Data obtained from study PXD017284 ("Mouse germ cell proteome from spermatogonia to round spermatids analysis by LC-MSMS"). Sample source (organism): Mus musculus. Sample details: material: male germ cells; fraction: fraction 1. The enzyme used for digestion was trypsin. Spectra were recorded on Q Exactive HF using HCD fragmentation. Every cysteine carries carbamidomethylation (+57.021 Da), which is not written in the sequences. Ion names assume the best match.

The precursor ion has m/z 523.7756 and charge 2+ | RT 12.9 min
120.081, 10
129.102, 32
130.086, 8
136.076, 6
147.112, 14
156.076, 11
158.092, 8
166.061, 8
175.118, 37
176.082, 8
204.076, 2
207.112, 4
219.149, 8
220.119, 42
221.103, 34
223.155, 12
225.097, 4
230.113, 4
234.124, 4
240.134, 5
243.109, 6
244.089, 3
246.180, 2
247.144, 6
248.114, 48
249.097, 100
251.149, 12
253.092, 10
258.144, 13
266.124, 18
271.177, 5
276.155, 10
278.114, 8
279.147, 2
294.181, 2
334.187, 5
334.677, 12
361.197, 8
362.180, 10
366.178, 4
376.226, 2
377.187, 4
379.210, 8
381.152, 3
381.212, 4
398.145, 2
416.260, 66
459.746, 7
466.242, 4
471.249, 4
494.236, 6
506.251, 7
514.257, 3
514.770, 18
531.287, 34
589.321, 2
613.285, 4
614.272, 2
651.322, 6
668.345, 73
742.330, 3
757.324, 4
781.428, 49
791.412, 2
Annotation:
m/z 175.118: y1 +R
m/z 416.260: y4 +GAL
m/z 531.287: y5 +D
m/z 668.345: y6 +H
m/z 334.677: y6^2
m/z 781.428: y7 +I
m/z 459.746: y8^2 +H
m/z 266.124: b2 +QH
m/z 379.210: b3 +I
m/z 158.092: y1-17
m/z 271.177: y2-17
m/z 514.257: y5-17
m/z 651.322: y6-17
m/z 248.114: b2-18
m/z 249.097: b2-17
m/z 361.197: b3-18
m/z 362.180: b3-17
m/z 613.285: b5-18
m/z 614.272: b5-17
m/z 742.330: b7-17
m/z 514.770: precursor-18^2
m/z 223.155: internal-HI-28
m/z 225.097: internal-HD-28
m/z 251.149: internal-HI
m/z 253.092: internal-HD
m/z 366.178: internal-IHD
m/z 381.152: internal-HDGA
Plausible peptides: {"QHIHDGALR": "almost certain, 99%"}
Share of listed intensity explained: 66%
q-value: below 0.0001
From protein: Mannosyl-oligosaccharide glucosidase (Mogs, Q80UM7)
Position in protein: 158-166
Residues the ladder does not order: G6-L8